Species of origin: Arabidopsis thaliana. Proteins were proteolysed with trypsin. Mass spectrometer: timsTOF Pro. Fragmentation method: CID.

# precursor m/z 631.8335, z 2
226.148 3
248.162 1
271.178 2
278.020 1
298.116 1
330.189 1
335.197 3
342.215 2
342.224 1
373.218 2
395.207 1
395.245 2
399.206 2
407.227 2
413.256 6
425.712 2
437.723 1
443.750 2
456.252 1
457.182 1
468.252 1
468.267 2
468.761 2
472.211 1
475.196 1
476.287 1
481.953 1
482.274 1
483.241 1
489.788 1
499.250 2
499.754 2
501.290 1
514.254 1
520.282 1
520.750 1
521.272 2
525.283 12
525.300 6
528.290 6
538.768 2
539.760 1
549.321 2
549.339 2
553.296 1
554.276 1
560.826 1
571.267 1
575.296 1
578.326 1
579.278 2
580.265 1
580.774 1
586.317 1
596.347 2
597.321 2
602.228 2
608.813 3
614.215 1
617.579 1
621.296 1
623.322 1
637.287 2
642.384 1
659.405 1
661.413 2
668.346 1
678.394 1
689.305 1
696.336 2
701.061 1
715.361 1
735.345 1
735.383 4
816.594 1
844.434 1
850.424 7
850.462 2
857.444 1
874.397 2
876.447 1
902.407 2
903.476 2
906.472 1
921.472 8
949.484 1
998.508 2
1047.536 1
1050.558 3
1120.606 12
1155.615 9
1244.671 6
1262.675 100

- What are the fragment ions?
  248.16 is y2 +TK; 335.20 is y3 +S; 549.32 is y5 +TI; 735.38 is y7 +GE; 850.42 is y8 +N[+0.9840]; 425.71 is y8^2; 921.47 is y9 +A; 525.28 is y10^2 +K; 1120.61 is y11 +A; 342.22 is b4; 413.26 is b5 +A; 528.29 is b6 +N[+0.9840]; 395.25 is b5-H2O; 696.34 is b8-H2O; 499.25 is b11-H2O^2; 499.75 is b11-NH3^2; 623.32 is precursor-NH3^2; 1262.68 is precursor

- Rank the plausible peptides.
  AAAKAN[+0.9840]GETISTK
Confidence in the match: almost certain, 99%

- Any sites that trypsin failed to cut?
  1 skipped, after K4.